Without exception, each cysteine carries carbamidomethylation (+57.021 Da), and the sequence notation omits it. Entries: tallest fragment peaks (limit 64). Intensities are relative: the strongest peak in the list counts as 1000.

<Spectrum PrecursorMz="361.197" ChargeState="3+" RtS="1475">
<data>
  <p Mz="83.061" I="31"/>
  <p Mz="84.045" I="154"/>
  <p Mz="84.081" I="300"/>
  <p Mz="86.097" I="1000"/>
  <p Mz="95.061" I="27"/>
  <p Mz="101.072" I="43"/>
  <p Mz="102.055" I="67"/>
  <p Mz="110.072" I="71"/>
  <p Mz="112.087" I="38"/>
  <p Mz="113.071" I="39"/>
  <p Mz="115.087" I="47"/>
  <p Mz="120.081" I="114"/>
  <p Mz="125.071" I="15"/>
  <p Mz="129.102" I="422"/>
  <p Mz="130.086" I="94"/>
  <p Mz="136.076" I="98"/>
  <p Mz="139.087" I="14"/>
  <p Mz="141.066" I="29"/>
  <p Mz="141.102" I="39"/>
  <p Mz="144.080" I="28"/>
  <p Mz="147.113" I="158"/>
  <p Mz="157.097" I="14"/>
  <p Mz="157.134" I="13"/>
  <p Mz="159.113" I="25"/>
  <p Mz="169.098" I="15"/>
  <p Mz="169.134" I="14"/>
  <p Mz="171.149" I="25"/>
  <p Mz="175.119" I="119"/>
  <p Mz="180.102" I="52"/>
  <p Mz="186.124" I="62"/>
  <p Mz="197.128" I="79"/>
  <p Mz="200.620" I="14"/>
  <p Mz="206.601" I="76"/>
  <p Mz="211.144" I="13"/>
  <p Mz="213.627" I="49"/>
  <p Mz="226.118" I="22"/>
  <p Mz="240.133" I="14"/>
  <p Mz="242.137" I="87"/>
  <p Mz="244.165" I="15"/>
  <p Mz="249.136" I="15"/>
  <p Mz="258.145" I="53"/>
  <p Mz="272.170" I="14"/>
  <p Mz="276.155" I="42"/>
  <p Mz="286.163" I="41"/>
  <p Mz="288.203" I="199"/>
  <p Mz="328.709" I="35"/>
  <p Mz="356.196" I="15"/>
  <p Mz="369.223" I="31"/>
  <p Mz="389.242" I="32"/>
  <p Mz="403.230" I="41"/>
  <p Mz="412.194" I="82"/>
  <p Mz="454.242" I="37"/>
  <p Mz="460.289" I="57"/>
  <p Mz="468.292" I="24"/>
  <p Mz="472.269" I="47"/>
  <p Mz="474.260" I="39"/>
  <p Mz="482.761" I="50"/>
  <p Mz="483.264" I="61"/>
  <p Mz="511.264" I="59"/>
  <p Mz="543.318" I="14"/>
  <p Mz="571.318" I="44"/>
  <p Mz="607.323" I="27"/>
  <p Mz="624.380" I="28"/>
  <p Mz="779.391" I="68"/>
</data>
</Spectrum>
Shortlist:
* IEQISHAQR, probability 0.35
Measured neutral mass: 1080.569 Da
Assignments:
y1	175.119
y4	511.264
y6^2+	356.196
b5	571.318
b7	779.391
b8^2+	454.242
Imm-E-H2O	84.045
Imm-L/I	86.097
Imm-Q	101.072
Imm-E	102.055
Imm-H	110.072
Imm-R-NH3	112.087

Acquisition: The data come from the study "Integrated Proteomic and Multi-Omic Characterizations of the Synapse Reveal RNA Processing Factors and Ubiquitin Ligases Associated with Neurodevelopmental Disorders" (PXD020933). The study covers Homo sapiens and Mus musculus. Experimental condition: strain: hiPSC-derived induced neurons; material: induced neurons; time: 3 weeks; extract: postsynaptic density fraction. Proteins were subjected to digestion with trypsin. The peptide ions were fragmented by HCD; the mass spectrometer was Q Exactive.